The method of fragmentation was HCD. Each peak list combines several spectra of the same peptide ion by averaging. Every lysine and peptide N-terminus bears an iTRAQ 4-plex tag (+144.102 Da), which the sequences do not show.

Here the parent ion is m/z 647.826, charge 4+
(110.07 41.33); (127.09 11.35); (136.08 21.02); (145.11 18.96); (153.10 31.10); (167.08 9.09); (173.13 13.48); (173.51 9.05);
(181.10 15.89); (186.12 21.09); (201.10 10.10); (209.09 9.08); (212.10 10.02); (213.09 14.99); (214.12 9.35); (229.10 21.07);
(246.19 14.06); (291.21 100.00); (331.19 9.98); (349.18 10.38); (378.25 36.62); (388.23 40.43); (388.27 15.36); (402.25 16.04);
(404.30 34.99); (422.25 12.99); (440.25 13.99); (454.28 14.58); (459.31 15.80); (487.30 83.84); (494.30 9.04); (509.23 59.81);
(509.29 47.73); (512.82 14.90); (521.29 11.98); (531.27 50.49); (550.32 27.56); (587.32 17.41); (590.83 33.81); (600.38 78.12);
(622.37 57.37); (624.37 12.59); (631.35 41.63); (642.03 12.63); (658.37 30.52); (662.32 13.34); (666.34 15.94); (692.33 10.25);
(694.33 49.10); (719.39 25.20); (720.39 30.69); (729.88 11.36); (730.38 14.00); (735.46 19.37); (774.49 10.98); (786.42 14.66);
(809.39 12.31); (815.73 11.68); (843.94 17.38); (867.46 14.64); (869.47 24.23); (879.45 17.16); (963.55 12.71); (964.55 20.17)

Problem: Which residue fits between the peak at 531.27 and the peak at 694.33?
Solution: Gap 163.06: tyrosine (Y), residue mass 163.06.

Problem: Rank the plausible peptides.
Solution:
* WAEYHADIYDKVSGDMQK | confident, 99%

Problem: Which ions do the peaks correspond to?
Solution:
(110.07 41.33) immonium H; (127.09 11.35) unknown; (136.08 21.02) immonium Y; (145.11 18.96) cleaved tag; (153.10 31.10) unknown; (167.08 9.09) unknown; (173.13 13.48) unknown; (173.51 9.05) unknown;
(181.10 15.89) unknown; (186.12 21.09) unknown; (201.10 10.10) unknown; (209.09 9.08) unknown; (212.10 10.02) unknown; (213.09 14.99) unknown; (214.12 9.35) unknown; (229.10 21.07) unknown;
(246.19 14.06) unknown; (291.21 100.00) y(1); (331.19 9.98) b(1); (349.18 10.38) unknown; (378.25 36.62) unknown; (388.23 40.43) unknown; (388.27 15.36) unknown; (402.25 16.04) y(2)-NH3;
(404.30 34.99) unknown; (422.25 12.99) unknown; (440.25 13.99) unknown; (454.28 14.58) unknown; (459.31 15.80) KVS internal; (487.30 83.84) DKV internal; (494.30 9.04) unknown; (509.23 59.81) b(7)++;
(509.29 47.73) unknown; (512.82 14.90) unknown; (521.29 11.98) unknown; (531.27 50.49) b(3); (550.32 27.56) y(3); (587.32 17.41) unknown; (590.83 33.81) y(8)++; (600.38 78.12) unknown;
(622.37 57.37) unknown; (624.37 12.59) unknown; (631.35 41.63) unknown; (642.03 12.63) unknown; (658.37 30.52) unknown; (662.32 13.34) unknown; (666.34 15.94) a(4); (692.33 10.25) unknown;
(694.33 49.10) b(4); (719.39 25.20) unknown; (720.39 30.69) unknown; (729.88 11.36) y(10)++; (730.38 14.00) y(10)++ iso1; (735.46 19.37) unknown; (774.49 10.98) unknown; (786.42 14.66) y(11)++;
(809.39 12.31) y(6); (815.73 11.68) unknown; (843.94 17.38) y(12)++; (867.46 14.64) unknown; (869.47 24.23) unknown; (879.45 17.16) y(13)++; (963.55 12.71) unknown; (964.55 20.17) unknown